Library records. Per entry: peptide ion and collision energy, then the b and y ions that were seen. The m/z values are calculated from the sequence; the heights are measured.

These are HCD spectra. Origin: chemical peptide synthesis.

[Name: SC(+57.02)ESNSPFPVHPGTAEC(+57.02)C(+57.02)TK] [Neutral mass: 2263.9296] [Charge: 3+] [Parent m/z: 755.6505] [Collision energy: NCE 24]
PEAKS
147.113;2 "y1"
248.070;38 "b2"
377.113;18 "b3"
464.145;8 "b4"
512.215;9 "y9++"
578.188;5 "b5"
580.745;8 "y10++"
665.220;15 "b6"
678.805;38 "y12++"
752.340;6 "y13++"
800.866;100 "y14++"
844.382;38 "y15++"
901.403;28 "y16++"
909.341;2 "b8"
944.919;51 "y17++"
1009.441;51 "y18++"
1023.423;16 "y9"
1160.482;3 "y10"

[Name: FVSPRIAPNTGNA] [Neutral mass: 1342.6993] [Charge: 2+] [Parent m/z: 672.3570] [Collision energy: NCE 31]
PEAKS
204.098;30 "y2"
247.144;62 "b2"
261.119;8 "y3"
334.176;20 "b3"
362.167;12 "y4"
386.229;2 "b7++"
434.756;3 "b8++"
476.210;1 "y5"
491.777;4 "b9++"
505.773;4 "y10++"
542.301;10 "b10++"
570.812;9 "b11++"
573.263;36 "y6"
587.330;8 "b5"
627.833;4 "b12++"
644.300;5 "y7"
700.414;12 "b6"
771.451;100 "b7"
868.504;3 "b8"
913.485;2 "y9"
982.547;45 "b9"
1010.538;30 "y10"
1083.595;17 "b10"
1097.570;49 "y11"
1140.616;40 "b11"
1196.638;3 "y12"

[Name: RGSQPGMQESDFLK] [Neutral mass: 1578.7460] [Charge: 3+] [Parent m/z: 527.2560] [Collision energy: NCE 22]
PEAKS
147.113;9 "y1"
215.114;3 "b4++"
260.197;4 "y2"
263.640;21 "b5++"
292.151;63 "b6++"
301.162;1 "b3"
357.671;29 "b7++"
369.687;1 "y6++"
407.265;5 "y3"
421.701;14 "b8++"
429.220;80 "b4"
433.716;20 "y7++"
486.222;15 "b9++"
499.237;14 "y8++"
576.274;50 "y10++"
583.295;100 "b6"
587.251;2 "b11++"
609.324;33 "y5"
714.335;28 "b7"
717.328;2 "b13++"
738.367;43 "y6"
842.394;4 "b8"
866.425;44 "y7"
997.466;11 "y8"
1054.487;4 "y9"
1151.540;2 "y10"

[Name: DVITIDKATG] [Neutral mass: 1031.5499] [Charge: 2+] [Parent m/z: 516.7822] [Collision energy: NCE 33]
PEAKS
177.087;11 "y2"
215.103;100 "b2"
328.187;14 "b3"
376.219;24 "y4"
409.735;2 "y8++"
429.234;10 "b4"
459.269;4 "y9++"
491.246;45 "y5"
604.330;45 "y6"
657.345;2 "b6"
705.378;67 "y7"
818.462;22 "y8"
856.477;7 "b8"